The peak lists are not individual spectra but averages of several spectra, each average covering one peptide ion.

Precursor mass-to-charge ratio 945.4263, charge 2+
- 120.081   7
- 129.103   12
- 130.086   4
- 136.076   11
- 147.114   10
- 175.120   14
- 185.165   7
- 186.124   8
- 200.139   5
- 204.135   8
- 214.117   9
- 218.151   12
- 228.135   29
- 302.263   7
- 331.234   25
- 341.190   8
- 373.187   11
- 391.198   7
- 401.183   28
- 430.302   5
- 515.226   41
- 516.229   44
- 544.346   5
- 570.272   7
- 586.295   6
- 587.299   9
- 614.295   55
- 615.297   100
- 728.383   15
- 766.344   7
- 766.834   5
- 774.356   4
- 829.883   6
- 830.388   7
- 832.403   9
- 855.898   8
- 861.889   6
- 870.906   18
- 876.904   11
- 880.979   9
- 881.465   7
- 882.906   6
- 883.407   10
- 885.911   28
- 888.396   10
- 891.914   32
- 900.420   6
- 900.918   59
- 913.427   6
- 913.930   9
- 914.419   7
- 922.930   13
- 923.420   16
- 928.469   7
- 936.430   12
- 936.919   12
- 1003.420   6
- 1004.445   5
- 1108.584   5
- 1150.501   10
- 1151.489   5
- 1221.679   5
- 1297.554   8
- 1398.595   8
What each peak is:
| m/z | ion |
|---|---|
| 147.114 | y1 +K |
| 204.135 | y2 +G |
| 341.190 | y3 +H |
| 570.272 | y5 +ND |
| 774.356 | y7 +GF |
| 888.396 | y8 +N |
| 1003.420 | y9 +D |
| 1150.501 | y10 +F |
| 1297.554 | y11 +F |
| 1398.595 | y12 +T |
| 228.135 | b2 +IN |
| 391.198 | b3 +Y |
| 129.103 | y1-H2O |
| 130.086 | y1-NH3 |
| 186.124 | y2-H2O |
| 373.187 | b3-H2O |
| 200.139 | a2 |
| 936.430 | precursor-H2O²⁺ |
| 936.919 | precursor-NH3²⁺ |
| 120.081 | imm F |
| 136.076 | imm Y |
| 1151.489 | y10 iso1 |
Top candidate: INYTTFFDNGFNDHGK
Estimated confidence: 99%
Runners-up: -
PTMs: none
Calculated mass: 1888.8380 Da
Matched intensity: 23%
Bond coverage: 12 of 15
Protein match: Outer membrane protein W (ompW, P0A915)
Protein positions: 125-140
Order not fixed by the main ion series: I1-N2, G10-F11, N12-D13

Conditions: Sample: Escherichia coli. Fragmentation was done with HCD.